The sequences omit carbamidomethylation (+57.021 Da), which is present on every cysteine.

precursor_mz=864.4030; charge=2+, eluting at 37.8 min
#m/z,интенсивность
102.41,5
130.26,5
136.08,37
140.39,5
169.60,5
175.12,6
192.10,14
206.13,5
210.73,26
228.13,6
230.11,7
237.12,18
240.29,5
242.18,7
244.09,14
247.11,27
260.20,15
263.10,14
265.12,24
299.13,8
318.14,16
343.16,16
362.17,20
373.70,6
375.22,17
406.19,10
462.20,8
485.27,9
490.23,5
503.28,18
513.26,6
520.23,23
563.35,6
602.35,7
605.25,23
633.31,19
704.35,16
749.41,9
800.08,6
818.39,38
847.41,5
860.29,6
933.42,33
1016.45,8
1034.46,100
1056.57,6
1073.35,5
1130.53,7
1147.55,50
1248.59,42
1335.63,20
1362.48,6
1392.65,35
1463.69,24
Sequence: YTAGSTLTDNALNCAR [confident, 99%]
Modifications: only the fixed ones
Formula: C70H114N22O27S
Theoretical neutral mass: 1726.7944 Da
Precursor mass error: -1.7 ppm
Bond coverage: 13 of 15
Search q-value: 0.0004
From protein: Collagen alpha-1(XII) chain-like (LOC116300524, A0A6P8ICG7)
Location: 251-266
Neutral mass: 1726.791 Da
Cleavage: one end was not made by the enzyme
Fragment ions:
y9	1034.46
y10	1147.55
y11	1248.59
y7	818.39
imm Y	136.08
y13	1392.65
y8	933.42
b2-H2O	247.11
y14	1463.69
b2	265.12
y4	520.23
y12	1335.63
y5	633.31
a2	237.12
y6	704.35
b3-H2O	318.14
y3	406.19
b5-H2O	462.20
y9-H2O	1016.45
int. TAG	230.11
y10-NH3	1130.53
int. LN	228.13
y1	175.12

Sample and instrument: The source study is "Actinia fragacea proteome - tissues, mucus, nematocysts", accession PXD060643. Sample from Actinia fragacea. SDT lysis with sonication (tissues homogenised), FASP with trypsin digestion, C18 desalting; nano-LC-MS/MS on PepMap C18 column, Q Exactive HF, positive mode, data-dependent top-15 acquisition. The sample was digested using trypsin. The peptides were measured on Q Exactive HF.